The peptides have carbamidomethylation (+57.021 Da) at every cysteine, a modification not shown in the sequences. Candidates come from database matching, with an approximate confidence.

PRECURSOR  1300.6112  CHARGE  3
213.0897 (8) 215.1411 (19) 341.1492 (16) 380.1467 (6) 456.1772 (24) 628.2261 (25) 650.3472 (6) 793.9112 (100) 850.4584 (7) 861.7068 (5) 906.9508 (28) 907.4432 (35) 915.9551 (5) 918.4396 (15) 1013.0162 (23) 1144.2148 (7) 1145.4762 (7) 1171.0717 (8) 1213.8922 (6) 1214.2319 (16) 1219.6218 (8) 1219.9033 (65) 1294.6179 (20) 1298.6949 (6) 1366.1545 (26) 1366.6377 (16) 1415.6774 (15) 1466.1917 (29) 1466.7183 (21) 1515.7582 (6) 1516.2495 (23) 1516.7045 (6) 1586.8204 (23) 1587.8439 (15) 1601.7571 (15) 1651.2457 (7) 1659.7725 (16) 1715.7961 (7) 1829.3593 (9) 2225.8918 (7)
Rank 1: ELPDQDGDVTVNFENSN[+0.9840]GHMIPIGEESTREENVVK [high, 85%]; ELPDQDGDVTVNFEN[+0.9840]SNGHMIPIGEESTREENVVK [very low, 5%]
The site of the modification is ambiguous.
Modified residues: deamidation on N17 | Molecular formula: C163H255N45O64S | Monoisotopic mass: 3898.7803 Da | Explained intensity: 72% | Taxon: Homo sapiens | Observed mass: 3898.812 Da
Fragment ions under the best match:
PD internal	213.0897
a2	215.1411
PDQ internal	341.1492
PDQD internal	456.1772
PDQDGD internal	628.2261
y14 2+	793.9112
y15 2+	850.4584
y16-H2O 2+	906.9508
y16-NH3 2+	907.4432
y16 2+	915.9551
y18 2+	1013.0162
y21 2+	1171.0717
y33 3+	1219.9033
p-H2O 3+	1294.6179
y24 2+	1366.1545
y25 2+	1415.6774
y26 2+	1466.1917
y27 2+	1515.7582
y14	1586.8204
y29 2+	1601.7571
y33 2+	1829.3593

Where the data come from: The sample derives from Homo sapiens. Protease: trypsin. The peptide ions were fragmented by HCD.